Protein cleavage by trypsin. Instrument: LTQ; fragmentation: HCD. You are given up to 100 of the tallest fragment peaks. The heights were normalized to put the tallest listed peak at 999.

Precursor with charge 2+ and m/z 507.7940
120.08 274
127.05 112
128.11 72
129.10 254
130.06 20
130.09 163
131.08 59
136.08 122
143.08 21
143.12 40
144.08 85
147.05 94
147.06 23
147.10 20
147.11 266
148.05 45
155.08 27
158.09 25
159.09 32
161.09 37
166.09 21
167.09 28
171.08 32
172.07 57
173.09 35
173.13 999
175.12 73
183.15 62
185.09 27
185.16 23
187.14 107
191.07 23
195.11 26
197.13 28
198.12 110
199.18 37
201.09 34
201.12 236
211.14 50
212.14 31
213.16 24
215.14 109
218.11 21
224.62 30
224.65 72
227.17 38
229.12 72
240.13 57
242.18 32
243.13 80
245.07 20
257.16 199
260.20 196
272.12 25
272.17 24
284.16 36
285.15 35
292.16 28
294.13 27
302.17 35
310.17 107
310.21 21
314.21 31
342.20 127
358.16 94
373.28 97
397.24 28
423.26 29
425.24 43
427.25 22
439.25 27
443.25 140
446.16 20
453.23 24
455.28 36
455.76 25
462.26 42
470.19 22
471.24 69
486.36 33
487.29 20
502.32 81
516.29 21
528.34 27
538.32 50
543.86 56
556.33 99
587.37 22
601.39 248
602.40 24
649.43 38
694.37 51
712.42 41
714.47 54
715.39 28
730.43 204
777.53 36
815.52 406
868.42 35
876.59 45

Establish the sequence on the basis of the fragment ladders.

Neutral mass 1013.573 Da (precursor m/z 507.7940, 2+).

The y-ion series, read from the C-terminus, with a start of 19.018 (water plus a proton):
y1 147.11: +128.09 = K
y2 260.20: +113.09 = L/I
y3 373.28: +113.08 = L/I
y4 486.36: +113.08 = L/I
y5 601.39: +115.03 = D
y6 730.43: +129.04 = E
From the end of the y ladder to the whole peptide (MH+): 284.15 = maybe Q + R; order not shown

Reading from the N-terminal end, the b series starts at a proton (1.007):
b1 172.07: +171.06 = N with the terminal +57.02
b2 285.15: +113.08 = L/I

Match: [Carbamidomethyl]-NLEDLIIK, calculated mass 1013.576 Da. The steps do not tell L from I, so the letters chosen there are not shown by the ladders.

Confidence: 0.90
Assigned peaks:
147.11,y1 +K
260.20,y2 +I
373.28,y3 +I
486.36,y4 +L
601.39,y5 +D
730.43,y6 +E
172.07,b1 +[Carbamidomethyl]-N
285.15,b2 +L
129.10,y1-H2O
130.09,y1-NH3
242.18,y2-H2O
712.42,y6-H2O
144.08,a1
257.16,a2
342.20,int(DLI)
358.16,int(LED)
455.28,int(DLII)
471.24,int(LEDL)